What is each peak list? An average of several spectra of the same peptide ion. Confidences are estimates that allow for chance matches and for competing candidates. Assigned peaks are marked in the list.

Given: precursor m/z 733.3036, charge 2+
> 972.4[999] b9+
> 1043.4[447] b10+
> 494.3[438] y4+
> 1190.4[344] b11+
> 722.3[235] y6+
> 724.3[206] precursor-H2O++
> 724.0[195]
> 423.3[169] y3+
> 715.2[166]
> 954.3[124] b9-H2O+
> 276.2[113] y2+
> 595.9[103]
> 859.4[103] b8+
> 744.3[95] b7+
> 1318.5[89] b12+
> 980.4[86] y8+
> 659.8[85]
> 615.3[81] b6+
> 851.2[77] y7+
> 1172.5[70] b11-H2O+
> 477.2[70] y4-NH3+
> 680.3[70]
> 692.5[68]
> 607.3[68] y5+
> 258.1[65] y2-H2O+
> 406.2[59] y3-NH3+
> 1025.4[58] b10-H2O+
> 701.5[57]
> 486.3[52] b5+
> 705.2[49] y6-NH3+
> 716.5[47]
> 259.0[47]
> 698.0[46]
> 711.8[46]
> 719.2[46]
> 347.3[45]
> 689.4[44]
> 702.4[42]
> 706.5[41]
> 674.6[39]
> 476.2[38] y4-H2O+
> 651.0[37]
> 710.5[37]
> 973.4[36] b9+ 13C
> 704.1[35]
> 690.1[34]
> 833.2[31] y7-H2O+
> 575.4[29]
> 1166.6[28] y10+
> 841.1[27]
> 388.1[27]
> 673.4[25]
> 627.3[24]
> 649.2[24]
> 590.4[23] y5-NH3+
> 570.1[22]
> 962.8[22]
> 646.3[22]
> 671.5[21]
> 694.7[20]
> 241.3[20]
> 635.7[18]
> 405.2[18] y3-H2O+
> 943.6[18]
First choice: IADGEEEDIAM(ox)QE (prob. 99%)
Molecular formula: C58H92N14O28S | Calculated monoisotopic mass: 1464.5926 Da | Matched intensity: 72% | Backbone bonds with an ion: 9 of 12 | Species: Schizosaccharomyces pombe | Residues whose order the peaks leave open: I1-D3, G4-E5

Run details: The sample material stems from Schizosaccharomyces pombe. Fragment ions were generated by CID. Low-resolution MS/MS; allow 0.5 m/z on fragment masses.